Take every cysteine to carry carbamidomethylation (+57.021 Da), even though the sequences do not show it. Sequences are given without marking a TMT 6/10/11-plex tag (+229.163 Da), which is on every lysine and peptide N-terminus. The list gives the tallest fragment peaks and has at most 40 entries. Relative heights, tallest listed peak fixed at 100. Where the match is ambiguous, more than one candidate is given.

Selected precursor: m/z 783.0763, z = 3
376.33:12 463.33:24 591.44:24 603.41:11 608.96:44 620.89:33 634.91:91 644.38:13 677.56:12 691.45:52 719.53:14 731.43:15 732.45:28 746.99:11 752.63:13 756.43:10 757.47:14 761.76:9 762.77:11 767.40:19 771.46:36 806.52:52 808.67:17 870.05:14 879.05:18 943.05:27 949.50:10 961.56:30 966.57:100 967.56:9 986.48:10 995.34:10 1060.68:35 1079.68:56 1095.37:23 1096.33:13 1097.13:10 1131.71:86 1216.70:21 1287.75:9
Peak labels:
376.33 y(1)
463.33 y(2)
591.44 y(3)
603.41 b(3)
608.96 y(8)(2+)
634.91 b(9)(2+)
644.38 y(9)(2+)
691.45 b(10)(2+)
719.53 y(4)
732.45 b(4)
771.46 b(11)(2+)
806.52 y(5)
808.67 y(12)(2+)
870.05 b(13)-18(2+)
879.05 b(13)(2+)
943.05 b(14)(2+)
949.50 y(6)-17
961.56 b(6)
966.57 y(6)
967.56 y(6) iso1
995.34 y(15)(2+)
1060.68 b(7)
1079.68 y(7)
1131.71 b(8)
1216.70 y(8)
1287.75 y(9)
Rank 1: EMLETQVAHLCSQQSK - 99%
Modified residues: only the fixed ones | Explained intensity: 81% | Bonds covered: 13 of 15 | Taxon: Homo sapiens | Measured neutral mass: 2346.207 Da | Residues whose order the peaks leave open: M2-L3, T5-Q6

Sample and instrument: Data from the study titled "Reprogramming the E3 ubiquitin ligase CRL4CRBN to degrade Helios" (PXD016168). Sample: Homo sapiens. The sample: run type: fraction series; strain: Jurkat; material: cells; health: T-cell acute lymphoblastic leukemia cell line; time: 4 hours; tmt channels: vehicle (DMSO) x3, ALV1 1 µM, ALV2 1 µM; fraction: 12. Peptides were produced with trypsin as the protease. Data were collected with CID fragmentation on Orbitrap Fusion Lumos. Low-resolution MS/MS; allow 0.5 m/z on fragment masses.